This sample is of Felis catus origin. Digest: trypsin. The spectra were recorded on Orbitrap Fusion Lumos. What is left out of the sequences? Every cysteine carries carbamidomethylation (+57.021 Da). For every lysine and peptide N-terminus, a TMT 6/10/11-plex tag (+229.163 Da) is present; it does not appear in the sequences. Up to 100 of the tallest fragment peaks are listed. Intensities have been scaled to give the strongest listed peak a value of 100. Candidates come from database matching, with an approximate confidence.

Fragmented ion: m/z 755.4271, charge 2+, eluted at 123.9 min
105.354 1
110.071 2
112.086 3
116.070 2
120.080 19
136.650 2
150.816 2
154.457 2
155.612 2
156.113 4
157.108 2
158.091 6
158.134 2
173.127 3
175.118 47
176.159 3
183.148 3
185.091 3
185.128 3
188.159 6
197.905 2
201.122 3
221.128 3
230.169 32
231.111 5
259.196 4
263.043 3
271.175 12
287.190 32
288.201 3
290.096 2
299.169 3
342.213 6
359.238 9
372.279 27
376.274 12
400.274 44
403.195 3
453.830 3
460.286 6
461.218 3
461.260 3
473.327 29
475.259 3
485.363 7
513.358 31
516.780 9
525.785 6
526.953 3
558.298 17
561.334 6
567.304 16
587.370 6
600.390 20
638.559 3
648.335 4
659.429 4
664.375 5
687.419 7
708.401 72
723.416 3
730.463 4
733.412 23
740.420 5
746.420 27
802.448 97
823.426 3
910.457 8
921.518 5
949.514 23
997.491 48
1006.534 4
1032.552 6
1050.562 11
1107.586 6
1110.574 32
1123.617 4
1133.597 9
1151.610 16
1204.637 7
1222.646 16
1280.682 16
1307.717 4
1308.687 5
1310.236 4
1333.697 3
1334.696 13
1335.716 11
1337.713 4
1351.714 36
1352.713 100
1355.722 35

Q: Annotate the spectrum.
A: 110.07 -> immonium H, 112.09 -> immonium R-NH3, 157.11 -> y(1)-H2O, 158.09 -> y(1)-NH3, 175.12 -> y(1), 230.17 -> cleaved tag, 271.18 -> y(2)-NH3, 288.20 -> y(2), 342.21 -> y(3)-NH3, 359.24 -> y(3), 460.29 -> y(4), 461.26 -> b(6)^2+, 516.78 -> b(7)-H2O^2+, 525.79 -> b(7)^2+, 567.30 -> b(8)-H2O^2+, 708.40 -> b(4), 746.42 -> precursor-H2O^2+, 802.45 -> y(7), 921.52 -> b(6), 1032.55 -> b(7)-H2O, 1050.56 -> b(7), 1123.62 -> a(8), 1133.60 -> b(8)-H2O, 1151.61 -> b(8), 1204.64 -> b(9)-H2O, 1222.65 -> b(9), 1335.72 -> b(10)

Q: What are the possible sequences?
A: QRGHNVETALR
Certainty: near certain
Runners-up: -

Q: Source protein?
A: Heat shock protein family A (Hsp70) member 12B (HSPA12B, A0ABI8AJT4), residues 421 to 431.

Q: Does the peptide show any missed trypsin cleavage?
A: missed=1; after R2.

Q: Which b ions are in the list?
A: b4, b6, b7, b8, b9 and b10.

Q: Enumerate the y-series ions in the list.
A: y1, y2, y3, y4 and y7.